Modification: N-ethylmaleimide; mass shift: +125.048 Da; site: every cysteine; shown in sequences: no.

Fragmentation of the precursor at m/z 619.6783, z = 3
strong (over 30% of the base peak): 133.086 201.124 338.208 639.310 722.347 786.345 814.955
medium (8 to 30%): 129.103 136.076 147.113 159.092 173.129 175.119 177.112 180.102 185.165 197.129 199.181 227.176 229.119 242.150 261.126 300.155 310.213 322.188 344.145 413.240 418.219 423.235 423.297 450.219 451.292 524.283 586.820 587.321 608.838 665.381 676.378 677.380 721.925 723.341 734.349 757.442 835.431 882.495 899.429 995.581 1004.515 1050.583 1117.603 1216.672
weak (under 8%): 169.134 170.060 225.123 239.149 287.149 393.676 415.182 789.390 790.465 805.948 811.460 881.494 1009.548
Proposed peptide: DLDALIVISKFEHTQK (prob. 0.99)
Molecular formula: C84H137N21O26
Monoisotopic mass: 1856.0044 Da
Error: +4.7 ppm
Assignments:
129.103	y1-H2O
147.113	y1
180.102	y3-NH3^2
201.124	a2
229.119	b2
300.155	int(LDA)
344.145	b3
413.240	int(LDAL)
415.182	b4
608.838	y10^2
665.381	y11^2
721.925	y12^2
757.442	y13^2
789.390	y6
805.948	y14-H2O^2
814.955	y14^2
1004.515	y8
1117.603	y9
1216.672	y10

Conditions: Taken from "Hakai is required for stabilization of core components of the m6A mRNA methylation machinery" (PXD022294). Organism: Drosophila melanogaster. Sample details: strain: S2R+; material: cells; genotype: control knockdown (lacZ dsRNA). The protease used was trypsin. The fragmentation method was HCD, and the measurements were made on Q Exactive Plus.